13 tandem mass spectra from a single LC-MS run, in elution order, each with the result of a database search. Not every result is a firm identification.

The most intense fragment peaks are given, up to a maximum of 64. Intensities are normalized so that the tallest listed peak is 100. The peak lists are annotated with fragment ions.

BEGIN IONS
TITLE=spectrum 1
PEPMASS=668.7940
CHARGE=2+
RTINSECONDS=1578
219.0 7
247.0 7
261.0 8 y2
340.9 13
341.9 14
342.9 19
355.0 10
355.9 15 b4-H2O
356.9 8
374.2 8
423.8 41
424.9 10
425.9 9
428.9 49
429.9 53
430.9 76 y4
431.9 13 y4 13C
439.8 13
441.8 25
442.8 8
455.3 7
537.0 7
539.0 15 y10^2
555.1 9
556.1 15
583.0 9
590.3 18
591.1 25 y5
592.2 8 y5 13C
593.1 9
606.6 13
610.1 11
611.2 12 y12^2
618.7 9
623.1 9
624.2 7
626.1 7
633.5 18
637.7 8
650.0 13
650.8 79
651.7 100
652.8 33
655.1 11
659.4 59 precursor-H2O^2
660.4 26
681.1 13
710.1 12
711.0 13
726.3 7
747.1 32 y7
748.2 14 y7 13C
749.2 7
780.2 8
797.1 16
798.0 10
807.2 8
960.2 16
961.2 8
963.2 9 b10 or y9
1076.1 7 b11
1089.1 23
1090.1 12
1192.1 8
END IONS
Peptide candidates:
#1 N(+0.98)SGNSEGVC(+57.02)GINK (confidence 85%)
#2 NSGN(+0.98)SEGVC(+57.02)GINK (confidence 10%)
Too few site-determining ions to place the modification firmly.

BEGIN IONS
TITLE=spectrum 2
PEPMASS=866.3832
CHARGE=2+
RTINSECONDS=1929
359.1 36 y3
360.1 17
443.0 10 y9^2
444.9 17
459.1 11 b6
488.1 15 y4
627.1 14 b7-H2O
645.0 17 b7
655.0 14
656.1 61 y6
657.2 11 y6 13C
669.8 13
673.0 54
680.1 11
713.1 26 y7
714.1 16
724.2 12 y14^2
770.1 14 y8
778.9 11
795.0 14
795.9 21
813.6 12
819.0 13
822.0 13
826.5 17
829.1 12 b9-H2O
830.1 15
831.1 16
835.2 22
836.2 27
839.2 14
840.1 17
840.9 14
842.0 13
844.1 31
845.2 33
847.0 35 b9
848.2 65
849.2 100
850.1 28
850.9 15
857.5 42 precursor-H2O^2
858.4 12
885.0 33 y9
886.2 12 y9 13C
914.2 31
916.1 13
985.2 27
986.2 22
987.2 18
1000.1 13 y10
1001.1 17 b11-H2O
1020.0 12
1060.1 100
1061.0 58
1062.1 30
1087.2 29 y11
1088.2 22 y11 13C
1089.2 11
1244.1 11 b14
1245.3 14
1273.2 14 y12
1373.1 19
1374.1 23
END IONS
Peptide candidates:
#1 AAAASSWSDN(+0.98)GGPAESPR (confidence 98%)

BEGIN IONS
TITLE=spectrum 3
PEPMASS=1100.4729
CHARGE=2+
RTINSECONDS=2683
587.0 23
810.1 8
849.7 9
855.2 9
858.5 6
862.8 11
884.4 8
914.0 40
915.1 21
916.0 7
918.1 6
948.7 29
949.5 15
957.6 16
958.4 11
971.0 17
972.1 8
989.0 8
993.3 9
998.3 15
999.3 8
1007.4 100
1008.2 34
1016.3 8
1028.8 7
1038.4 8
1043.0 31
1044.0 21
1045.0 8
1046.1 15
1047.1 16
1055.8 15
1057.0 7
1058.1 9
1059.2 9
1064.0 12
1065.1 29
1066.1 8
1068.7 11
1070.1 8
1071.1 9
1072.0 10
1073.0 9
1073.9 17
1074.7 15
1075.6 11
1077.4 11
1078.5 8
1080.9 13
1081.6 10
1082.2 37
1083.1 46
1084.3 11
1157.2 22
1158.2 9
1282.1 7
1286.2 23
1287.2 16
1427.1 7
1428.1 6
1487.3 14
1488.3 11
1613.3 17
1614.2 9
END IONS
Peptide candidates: not identified

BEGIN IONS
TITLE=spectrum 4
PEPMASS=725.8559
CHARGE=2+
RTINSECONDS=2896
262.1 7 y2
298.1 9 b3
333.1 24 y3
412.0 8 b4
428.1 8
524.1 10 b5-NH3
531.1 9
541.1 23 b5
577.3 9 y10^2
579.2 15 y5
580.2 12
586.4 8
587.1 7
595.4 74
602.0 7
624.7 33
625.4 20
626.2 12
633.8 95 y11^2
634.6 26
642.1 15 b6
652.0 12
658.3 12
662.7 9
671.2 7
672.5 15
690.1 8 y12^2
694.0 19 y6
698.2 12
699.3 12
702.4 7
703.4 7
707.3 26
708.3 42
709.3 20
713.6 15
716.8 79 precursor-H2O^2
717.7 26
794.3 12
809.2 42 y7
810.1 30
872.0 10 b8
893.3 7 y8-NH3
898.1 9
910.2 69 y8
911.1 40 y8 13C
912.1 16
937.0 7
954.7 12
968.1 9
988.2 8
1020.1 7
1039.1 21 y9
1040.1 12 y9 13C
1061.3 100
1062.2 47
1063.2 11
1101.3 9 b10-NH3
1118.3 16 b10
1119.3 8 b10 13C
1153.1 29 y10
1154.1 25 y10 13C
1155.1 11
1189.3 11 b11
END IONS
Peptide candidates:
#1 ALLNETN(+0.98)DFVADK (confidence 98%)

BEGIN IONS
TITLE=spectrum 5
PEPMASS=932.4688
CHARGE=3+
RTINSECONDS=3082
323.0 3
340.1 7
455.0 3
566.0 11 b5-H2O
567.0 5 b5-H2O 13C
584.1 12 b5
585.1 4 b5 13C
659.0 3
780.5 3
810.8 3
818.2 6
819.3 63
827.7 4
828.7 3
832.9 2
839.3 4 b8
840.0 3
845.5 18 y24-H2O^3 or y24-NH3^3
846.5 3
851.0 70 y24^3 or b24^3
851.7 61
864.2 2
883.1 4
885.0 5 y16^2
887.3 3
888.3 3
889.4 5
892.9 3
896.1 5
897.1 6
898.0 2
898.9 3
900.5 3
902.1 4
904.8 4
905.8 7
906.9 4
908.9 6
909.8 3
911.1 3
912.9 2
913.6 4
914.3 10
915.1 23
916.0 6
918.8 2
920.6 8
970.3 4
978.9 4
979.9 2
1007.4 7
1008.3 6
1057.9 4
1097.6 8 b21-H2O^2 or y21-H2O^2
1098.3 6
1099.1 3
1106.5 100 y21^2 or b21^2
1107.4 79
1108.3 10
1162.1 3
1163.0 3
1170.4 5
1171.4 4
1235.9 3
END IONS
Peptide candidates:
#1 EDPNQPTGTSLQNCQIVSSPDLKPVK (confidence 90%)

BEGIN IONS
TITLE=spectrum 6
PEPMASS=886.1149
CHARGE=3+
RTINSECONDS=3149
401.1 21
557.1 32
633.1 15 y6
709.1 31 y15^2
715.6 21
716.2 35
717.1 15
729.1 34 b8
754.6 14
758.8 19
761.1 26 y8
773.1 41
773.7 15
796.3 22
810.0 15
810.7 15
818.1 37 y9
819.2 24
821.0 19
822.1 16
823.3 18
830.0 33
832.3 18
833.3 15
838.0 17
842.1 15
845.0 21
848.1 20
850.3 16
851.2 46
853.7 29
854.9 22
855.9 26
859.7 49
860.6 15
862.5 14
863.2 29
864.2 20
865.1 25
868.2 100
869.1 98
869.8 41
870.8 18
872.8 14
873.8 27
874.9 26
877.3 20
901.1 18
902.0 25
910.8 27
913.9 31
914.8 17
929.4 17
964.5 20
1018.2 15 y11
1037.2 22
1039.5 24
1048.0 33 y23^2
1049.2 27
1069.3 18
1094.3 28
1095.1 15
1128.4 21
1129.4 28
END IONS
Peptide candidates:
#1 SLSSGEPAPANLGGGQTISIGGAAETNAK at M+1 (confidence 45%)
#2 other (confidence 55%)

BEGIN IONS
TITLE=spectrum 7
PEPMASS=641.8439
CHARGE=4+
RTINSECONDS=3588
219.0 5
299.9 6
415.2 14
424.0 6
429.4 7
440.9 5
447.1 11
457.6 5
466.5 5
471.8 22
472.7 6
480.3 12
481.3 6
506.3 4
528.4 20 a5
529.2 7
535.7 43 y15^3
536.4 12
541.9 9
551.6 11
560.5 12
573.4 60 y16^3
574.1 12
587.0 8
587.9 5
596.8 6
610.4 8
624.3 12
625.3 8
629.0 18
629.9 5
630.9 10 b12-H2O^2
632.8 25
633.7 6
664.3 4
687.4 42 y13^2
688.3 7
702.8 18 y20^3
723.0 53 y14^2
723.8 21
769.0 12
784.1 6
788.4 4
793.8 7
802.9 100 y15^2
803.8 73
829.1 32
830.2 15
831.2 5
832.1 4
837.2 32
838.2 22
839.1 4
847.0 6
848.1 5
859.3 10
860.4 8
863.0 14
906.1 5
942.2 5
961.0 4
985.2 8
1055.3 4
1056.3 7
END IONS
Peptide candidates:
#1 ESNKPYGAIC(+57.02)ASPALVLEPHGLLK (confidence 99%)

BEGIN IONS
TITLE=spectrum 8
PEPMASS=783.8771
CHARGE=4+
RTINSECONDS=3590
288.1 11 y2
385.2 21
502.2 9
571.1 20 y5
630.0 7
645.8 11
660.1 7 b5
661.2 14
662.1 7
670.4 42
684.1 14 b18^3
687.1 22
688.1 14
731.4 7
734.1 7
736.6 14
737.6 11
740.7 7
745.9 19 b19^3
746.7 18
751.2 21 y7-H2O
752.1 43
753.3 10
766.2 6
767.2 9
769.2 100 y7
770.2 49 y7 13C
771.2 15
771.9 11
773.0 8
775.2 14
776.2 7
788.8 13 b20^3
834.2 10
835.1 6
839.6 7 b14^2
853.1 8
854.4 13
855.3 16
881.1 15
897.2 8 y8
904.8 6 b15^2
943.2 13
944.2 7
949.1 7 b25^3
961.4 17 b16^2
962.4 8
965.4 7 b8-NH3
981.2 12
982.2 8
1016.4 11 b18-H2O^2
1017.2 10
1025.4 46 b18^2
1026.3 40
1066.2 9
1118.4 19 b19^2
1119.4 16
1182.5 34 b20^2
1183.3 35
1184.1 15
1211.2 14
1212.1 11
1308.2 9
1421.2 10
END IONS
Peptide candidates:
#1 WM(+15.99)TPQPPKPSC(+57.02)HDVMIGAWQPTPADIR (confidence 85%)
#2 other (confidence 15%)

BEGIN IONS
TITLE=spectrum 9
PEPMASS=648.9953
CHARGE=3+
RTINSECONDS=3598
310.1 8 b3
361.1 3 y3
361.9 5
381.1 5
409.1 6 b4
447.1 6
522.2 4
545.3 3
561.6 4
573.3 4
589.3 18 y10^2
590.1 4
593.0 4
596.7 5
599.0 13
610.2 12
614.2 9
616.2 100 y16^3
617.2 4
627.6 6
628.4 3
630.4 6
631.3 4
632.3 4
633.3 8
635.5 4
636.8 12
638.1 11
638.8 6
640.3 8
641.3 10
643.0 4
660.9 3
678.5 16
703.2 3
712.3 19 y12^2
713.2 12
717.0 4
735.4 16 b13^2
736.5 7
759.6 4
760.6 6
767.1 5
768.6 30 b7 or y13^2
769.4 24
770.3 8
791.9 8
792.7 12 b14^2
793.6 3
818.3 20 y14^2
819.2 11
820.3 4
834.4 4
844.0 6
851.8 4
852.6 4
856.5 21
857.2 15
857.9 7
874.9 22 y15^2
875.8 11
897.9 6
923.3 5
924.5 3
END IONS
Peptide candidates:
#1 VPLVLMN(+0.98)SFNTHDDTLK (confidence 50%)
#2 VPLVLMNSFN(+0.98)THDDTLK (confidence 45%)
Too few site-determining ions to place the modification firmly.

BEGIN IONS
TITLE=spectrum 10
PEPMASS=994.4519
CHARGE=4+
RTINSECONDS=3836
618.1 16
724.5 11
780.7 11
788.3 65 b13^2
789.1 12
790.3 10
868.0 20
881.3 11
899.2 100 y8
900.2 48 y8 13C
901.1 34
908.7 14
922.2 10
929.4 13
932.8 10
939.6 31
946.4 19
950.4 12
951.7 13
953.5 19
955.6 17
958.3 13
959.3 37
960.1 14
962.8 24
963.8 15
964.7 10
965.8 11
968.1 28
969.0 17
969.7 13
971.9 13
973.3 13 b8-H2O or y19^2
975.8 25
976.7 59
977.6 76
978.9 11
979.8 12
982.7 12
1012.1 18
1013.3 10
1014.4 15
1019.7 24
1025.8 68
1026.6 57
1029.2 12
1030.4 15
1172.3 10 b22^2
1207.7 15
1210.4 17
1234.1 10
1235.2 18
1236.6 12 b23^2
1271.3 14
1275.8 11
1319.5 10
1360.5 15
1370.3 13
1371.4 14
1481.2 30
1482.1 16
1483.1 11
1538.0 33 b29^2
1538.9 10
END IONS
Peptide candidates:
#1 RFWGDEAEENPDEPDGPSAADGESSTSQLPVDQLSIK at M+1 (confidence 55%)
#2 RFWGDEAEEN(+0.98)PDEPDGPSAADGESSTSQLPVDQLSIK (confidence 5%)
#3 other (confidence 40%)
The 1 Da shift has two readings: isotope or deamidation.

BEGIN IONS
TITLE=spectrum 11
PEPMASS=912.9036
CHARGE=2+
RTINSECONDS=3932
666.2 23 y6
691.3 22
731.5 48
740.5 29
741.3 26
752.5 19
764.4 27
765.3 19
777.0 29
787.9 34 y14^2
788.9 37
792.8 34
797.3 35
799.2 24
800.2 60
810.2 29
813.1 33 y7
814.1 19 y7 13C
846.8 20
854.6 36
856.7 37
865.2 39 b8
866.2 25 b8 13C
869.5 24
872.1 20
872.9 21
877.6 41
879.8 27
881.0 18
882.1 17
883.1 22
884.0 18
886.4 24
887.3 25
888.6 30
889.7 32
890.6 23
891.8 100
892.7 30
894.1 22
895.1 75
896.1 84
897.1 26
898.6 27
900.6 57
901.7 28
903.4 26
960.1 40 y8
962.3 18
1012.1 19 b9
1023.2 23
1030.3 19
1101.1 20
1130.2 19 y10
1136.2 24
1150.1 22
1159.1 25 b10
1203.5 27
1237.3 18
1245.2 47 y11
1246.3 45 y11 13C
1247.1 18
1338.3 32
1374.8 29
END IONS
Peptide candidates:
#1 SYAEEN(+0.98)GLFFMETSAK (confidence 65%)
#2 other (confidence 35%)

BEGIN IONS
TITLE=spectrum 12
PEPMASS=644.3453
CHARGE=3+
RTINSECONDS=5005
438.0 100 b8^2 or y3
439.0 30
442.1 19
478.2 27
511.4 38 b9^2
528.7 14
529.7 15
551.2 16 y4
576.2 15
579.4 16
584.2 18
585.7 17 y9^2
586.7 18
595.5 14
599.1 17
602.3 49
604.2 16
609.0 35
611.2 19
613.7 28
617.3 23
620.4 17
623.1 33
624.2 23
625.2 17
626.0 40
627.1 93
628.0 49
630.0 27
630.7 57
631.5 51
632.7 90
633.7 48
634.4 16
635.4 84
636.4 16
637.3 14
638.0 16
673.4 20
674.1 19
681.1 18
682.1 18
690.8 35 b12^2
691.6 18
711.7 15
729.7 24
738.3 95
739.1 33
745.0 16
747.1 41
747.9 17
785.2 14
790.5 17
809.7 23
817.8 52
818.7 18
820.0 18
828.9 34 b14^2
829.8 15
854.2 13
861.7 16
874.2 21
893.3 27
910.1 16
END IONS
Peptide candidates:
#1 QYLSGVILFEETLYQK (confidence 35%)
#2 other (confidence 65%)

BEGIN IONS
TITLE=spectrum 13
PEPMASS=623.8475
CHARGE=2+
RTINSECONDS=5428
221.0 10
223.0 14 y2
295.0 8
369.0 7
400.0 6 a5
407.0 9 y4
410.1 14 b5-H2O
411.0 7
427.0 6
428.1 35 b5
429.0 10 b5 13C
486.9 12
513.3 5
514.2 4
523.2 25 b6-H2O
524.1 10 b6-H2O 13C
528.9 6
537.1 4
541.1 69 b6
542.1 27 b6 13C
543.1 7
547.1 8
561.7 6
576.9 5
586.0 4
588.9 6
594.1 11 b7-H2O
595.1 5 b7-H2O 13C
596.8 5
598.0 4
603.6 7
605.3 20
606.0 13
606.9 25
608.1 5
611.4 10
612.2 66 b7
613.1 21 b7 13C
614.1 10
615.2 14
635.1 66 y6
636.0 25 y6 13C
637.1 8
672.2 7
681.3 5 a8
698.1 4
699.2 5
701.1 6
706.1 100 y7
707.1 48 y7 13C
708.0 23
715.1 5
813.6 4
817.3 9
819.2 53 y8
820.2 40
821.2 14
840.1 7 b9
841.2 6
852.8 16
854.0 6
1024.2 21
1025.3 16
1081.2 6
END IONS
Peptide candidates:
#1 GSIGIIAPMAIGF (confidence 99%)

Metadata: Proteins were subjected to digestion with trypsin. The spectra were recorded with CID fragmentation. Fragment tolerance: 0.5 m/z.